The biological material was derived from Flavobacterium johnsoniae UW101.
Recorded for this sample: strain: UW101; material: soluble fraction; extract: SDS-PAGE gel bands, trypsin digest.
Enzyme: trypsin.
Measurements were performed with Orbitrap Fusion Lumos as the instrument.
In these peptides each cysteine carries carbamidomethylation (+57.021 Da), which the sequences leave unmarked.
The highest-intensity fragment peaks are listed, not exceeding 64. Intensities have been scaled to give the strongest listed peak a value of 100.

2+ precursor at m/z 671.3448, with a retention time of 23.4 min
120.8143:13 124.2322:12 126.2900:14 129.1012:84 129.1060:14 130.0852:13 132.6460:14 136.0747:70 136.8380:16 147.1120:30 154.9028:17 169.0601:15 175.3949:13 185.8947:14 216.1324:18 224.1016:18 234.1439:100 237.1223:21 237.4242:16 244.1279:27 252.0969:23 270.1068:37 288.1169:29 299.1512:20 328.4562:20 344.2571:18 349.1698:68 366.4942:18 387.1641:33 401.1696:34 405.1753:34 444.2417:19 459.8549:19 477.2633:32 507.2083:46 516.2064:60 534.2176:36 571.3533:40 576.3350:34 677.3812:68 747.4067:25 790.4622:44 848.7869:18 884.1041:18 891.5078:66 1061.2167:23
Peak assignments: y1-H2O = 129.1012, y1-NH3 = 130.0852, immonium Y = 136.0747, y1 = 147.1120, b2-H2O = 169.0601, y2-H2O = 216.1324, y2 = 234.1439, KD internal = 244.1279, b3-H2O = 270.1068, b3 = 288.1169, y3 = 349.1698, TVKD internal = 444.2417, y4 = 477.2633, b5-H2O = 534.2176, y5 = 576.3350, y6 = 677.3812, y7 = 790.4622, y8 = 891.5078
Match: EGTYTITVKDSK (almost certain)
Modifications: none
Chemical formula: C58H96N14O22
Calculated mass: 1340.6824 Da
Precursor mass error: -5.4 ppm
Matched intensity: 56%
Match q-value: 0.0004
From protein: SprB (sprB, A1E5U5)
Location: 5811-5822
Observed mass: 1340.675 Da
Stretches of unproven order: E1-T3